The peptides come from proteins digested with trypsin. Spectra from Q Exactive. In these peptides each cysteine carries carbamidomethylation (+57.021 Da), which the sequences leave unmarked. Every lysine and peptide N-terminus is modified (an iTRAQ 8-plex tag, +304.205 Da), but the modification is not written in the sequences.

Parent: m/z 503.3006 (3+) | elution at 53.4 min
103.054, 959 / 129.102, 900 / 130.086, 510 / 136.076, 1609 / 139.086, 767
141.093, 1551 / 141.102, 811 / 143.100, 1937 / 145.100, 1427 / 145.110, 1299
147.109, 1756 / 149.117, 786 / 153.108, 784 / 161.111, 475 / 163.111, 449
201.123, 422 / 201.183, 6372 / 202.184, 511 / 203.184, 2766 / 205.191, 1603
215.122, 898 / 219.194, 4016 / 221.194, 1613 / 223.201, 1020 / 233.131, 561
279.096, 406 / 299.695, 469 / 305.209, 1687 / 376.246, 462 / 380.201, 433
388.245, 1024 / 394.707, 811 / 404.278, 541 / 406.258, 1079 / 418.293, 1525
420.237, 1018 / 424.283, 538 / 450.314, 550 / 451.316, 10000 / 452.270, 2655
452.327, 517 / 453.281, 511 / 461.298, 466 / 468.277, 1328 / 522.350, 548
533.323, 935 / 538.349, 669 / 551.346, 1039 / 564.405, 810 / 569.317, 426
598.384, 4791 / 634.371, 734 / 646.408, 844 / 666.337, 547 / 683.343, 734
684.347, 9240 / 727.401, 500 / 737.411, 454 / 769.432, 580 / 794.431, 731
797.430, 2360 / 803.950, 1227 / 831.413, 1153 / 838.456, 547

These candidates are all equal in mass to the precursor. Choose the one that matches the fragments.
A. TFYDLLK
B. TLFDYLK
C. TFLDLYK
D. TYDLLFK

D
b and y ions that find a matching peak: 4 for A, 3 for B, 2 for C and 7 for D.

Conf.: near certain
Fragment ions:
  136.076 imm. Y
  299.695 y2^2
  305.209 whole tag
  406.258 b1
  451.316 y1
  569.317 b2
  598.384 y2
  666.337 b3-H2O
  684.347 b3
  769.432 a4
  797.430 b4